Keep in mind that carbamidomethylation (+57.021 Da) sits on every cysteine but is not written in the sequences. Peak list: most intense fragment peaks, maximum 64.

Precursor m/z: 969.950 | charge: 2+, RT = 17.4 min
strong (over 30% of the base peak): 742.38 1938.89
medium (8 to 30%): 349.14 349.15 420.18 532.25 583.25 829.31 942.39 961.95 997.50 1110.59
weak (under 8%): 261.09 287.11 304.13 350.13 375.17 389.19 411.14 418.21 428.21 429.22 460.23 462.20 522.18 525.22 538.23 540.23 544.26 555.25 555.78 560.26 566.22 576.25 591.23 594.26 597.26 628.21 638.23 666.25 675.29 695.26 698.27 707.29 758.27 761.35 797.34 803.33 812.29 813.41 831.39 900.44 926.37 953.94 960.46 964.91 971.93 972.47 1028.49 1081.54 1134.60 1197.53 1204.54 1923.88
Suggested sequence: YNAAYN(deam)MLPSAPINDQR (good)
Matched intensity: 71%
Marked peaks:
ion	m/z
y3	418.21
y4	532.25
y6	742.38
y7	813.41
y8	900.44
y9	997.50
y10	1110.59
y15++	831.39
b3	349.15
b4	420.18
b5	583.25
b6	698.27
b7	829.31
b8	942.39
b11	1197.53
b2-NH3	261.09
b5-NH3	566.22
b7-NH3	812.29
a5	555.25
parent	1938.89
int. MLPS	429.22

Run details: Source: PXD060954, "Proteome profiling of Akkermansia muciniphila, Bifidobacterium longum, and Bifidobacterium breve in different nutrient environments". Organism: Akkermansia muciniphila ATCC BAA-835. The digestion used trypsin. Data were collected on timsTOF Pro.